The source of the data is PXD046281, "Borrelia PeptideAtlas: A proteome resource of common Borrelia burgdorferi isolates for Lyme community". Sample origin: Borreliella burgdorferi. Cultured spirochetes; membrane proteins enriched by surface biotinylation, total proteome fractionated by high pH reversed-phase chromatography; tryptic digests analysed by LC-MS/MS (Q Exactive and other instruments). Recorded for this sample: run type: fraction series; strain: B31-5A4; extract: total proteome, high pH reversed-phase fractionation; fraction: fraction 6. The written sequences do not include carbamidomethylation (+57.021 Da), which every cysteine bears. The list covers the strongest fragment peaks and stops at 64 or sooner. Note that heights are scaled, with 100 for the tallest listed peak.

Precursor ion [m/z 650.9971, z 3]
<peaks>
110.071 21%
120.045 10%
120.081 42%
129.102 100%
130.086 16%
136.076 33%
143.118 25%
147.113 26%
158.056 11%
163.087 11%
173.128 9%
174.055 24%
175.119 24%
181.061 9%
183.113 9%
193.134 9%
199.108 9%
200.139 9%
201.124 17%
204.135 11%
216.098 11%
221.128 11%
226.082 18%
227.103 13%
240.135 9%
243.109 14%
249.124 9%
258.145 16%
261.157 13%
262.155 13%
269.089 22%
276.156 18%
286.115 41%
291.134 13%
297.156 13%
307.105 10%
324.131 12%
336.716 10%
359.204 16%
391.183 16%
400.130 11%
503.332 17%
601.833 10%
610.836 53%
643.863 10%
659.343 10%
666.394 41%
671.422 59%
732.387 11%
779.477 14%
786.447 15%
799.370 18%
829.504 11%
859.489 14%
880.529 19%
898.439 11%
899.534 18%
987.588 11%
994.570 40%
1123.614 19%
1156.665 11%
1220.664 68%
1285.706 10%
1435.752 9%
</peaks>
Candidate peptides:
* (ac)-NQMVTNPENTIYSIKR selected as M+1, probability 60%
* (ac)-N(deam)QMVTNPENTIYSIKR, probability 20%
* (ac)-NQ(deam)MVTNPENTIYSIKR, probability 5%
Observed mass: 1949.969 Da (M+1 peak)
Explained peaks, taking the likeliest candidate: 136.076 immonium Y; 175.119 y1+; 200.139 y3-NH3++; 503.332 y4+; 601.833 y10-H2O++; 610.836 y10++; 659.343 y11-NH3++; 666.394 y5+; 779.477 y6+; 880.529 y7+; 994.570 y8+; 1123.614 y9+; 1220.664 y10+; 1435.752 y12+